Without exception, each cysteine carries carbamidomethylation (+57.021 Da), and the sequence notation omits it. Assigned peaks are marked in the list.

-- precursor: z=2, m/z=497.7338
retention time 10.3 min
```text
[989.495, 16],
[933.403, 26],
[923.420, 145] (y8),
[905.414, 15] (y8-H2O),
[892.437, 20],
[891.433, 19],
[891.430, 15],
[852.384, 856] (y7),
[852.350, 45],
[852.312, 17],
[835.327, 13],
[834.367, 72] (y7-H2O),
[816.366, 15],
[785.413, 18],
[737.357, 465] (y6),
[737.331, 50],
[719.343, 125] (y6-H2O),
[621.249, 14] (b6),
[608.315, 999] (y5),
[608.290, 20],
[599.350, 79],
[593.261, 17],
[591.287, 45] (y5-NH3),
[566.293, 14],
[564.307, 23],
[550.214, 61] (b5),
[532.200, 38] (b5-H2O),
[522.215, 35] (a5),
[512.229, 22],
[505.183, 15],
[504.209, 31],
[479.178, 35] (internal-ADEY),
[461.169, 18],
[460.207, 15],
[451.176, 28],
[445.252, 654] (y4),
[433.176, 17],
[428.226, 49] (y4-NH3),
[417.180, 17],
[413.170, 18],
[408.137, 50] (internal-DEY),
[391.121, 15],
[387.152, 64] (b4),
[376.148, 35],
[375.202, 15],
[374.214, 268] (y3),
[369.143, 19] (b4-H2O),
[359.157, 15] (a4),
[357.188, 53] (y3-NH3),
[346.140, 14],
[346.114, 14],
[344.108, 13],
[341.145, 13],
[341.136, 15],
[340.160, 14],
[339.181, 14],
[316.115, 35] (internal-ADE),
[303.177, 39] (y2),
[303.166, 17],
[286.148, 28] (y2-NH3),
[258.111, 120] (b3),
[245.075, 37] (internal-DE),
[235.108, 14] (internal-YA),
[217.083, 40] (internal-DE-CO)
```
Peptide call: AADEYAAQR - confident
Formula: C41H63N13O16
Protein match: Protein translocase subunit SecA (secA, B8H392)
Residues: 753-761
Order not shown by the fragments: Q8-R9

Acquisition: Organism of origin: Caulobacter vibrioides NA1000. Sample details: strain: NA1000; medium: PYE. Cleavage enzyme: trypsin. Spectra from timsTOF Pro.